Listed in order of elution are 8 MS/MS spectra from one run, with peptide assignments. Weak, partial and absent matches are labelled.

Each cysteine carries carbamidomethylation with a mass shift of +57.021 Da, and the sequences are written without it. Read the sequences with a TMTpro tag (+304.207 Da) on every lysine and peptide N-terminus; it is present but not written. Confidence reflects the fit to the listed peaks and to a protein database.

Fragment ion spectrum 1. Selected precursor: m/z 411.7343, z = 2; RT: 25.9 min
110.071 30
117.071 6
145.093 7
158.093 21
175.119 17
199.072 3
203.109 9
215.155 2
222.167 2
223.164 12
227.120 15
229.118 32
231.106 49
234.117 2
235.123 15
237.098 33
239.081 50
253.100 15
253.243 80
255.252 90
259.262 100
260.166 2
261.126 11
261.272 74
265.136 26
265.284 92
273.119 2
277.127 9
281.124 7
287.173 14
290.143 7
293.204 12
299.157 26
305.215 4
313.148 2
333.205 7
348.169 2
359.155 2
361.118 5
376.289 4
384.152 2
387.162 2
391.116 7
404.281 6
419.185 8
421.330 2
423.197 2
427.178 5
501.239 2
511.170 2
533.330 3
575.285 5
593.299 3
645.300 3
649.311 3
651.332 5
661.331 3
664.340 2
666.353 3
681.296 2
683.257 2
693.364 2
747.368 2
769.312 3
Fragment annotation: none made
Candidate peptides: none found

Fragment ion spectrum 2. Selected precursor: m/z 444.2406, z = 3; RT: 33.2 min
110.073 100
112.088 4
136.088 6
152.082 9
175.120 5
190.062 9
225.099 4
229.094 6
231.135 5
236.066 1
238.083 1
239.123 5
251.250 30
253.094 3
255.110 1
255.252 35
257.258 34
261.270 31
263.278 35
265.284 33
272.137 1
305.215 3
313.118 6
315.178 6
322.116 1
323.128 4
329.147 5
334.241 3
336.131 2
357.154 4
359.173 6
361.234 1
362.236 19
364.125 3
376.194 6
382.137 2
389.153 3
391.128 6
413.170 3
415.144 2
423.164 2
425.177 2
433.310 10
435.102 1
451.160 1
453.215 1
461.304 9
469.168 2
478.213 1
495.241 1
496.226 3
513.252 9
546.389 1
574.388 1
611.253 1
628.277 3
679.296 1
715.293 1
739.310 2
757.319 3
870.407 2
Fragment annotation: none made
Candidate peptides: none found

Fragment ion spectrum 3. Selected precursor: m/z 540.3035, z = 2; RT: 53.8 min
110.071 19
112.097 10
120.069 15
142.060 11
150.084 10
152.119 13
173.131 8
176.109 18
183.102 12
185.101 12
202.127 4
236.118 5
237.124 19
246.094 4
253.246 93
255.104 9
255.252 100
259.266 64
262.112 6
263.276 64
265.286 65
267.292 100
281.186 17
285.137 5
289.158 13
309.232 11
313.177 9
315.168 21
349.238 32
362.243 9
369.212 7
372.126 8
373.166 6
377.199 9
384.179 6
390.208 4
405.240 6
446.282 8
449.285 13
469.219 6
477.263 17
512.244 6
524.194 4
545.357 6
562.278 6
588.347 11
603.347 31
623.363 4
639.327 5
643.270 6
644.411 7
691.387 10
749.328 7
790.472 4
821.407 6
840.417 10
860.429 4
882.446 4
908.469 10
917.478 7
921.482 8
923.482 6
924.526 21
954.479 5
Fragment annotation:
- 237.124: y4-NH3++
- 362.243: b1
- 477.263: b2
- 603.347: y5
- 691.387: b4
- 790.472: b5
Candidate peptides:
1. GDITVDR 35%

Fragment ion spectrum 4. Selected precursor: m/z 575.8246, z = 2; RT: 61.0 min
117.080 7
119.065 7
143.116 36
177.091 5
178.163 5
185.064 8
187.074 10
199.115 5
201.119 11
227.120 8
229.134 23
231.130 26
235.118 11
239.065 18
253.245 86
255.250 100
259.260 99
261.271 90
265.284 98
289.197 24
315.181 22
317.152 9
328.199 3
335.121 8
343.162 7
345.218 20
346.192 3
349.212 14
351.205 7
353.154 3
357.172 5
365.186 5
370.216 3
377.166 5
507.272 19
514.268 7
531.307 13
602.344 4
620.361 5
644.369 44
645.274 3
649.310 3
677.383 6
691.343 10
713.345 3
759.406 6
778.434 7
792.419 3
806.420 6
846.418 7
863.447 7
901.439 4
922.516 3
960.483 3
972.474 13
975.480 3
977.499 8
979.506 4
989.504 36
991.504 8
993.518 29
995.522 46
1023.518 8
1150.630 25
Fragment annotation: none made
Candidate peptides: unidentified

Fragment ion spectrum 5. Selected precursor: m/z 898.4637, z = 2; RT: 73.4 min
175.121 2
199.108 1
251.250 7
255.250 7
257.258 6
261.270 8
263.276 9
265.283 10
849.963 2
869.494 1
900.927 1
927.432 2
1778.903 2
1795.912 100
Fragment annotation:
- 175.121: y1
- 869.494: y9
- 927.432: b5
- 1795.912: precursor
Candidate peptides:
1. TDYNEPGTIPSAAR 60%

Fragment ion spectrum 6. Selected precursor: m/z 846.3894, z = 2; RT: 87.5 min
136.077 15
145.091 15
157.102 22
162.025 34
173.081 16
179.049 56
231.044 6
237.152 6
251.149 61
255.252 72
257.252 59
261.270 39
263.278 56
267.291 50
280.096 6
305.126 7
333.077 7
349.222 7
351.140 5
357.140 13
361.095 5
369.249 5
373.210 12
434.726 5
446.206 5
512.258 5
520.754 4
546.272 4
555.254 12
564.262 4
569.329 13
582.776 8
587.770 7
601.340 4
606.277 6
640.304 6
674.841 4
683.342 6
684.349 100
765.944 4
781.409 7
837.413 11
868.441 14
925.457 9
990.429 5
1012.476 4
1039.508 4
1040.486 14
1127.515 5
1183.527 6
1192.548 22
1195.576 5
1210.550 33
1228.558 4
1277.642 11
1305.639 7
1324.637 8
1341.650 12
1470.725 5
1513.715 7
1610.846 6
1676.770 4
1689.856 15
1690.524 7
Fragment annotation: none made
Candidate peptides: not identified

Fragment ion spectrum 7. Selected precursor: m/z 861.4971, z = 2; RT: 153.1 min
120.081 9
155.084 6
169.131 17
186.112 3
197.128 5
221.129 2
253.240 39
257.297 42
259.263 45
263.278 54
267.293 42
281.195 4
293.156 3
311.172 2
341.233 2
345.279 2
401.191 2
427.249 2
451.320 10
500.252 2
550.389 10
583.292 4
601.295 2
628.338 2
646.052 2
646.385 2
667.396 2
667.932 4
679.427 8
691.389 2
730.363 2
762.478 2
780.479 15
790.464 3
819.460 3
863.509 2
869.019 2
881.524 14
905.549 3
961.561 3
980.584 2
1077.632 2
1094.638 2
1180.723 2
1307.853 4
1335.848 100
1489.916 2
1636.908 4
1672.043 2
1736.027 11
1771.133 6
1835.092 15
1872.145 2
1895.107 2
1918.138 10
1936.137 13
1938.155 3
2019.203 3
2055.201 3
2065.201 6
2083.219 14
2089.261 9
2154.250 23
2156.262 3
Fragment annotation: none made
Candidate peptides: unknown
Seems to contain ions of: VETGVLKPGM[+15.9949]VVTFAPVNVTTEVK, charge 4, m/z 861.75; its peaks: y1 451.320, y2 550.389, y3 679.427, y4 780.479, b5 790.464, y5 881.524, y7 1094.638, b7 1335.848, b9 1489.916, b11 1736.027, b12 1835.092, b13 1936.137, b14 2083.219, b15 2154.250

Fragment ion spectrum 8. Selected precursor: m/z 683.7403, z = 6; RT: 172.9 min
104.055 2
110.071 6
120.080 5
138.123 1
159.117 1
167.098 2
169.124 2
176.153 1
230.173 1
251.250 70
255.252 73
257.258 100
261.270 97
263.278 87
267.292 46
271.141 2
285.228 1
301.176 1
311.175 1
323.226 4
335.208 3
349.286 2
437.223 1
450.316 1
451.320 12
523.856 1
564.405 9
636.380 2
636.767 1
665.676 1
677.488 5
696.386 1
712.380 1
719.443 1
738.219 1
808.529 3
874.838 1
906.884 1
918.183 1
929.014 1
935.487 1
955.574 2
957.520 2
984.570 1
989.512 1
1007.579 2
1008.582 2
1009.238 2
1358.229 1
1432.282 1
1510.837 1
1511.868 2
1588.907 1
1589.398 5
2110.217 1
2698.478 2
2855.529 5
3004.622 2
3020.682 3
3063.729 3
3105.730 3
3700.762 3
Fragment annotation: none made
Candidate peptides: no confident match

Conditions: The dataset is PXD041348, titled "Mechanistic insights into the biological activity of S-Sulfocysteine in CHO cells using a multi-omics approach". Source organism: Cricetulus griseus. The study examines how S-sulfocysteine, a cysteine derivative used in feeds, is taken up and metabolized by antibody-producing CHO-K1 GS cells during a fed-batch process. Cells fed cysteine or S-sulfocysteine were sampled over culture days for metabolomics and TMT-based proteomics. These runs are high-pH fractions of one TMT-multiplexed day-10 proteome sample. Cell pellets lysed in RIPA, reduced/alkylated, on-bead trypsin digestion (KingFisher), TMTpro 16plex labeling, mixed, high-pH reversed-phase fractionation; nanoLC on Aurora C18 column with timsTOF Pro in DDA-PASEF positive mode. Experimental condition: run type: fraction series; strain: CHO-K1 GS; material: cells; extract: tryptic peptides, high pH reversed-phase fraction; fraction: fraction 1. The peptides result from digestion with trypsin. Spectrometer: timsTOF Pro.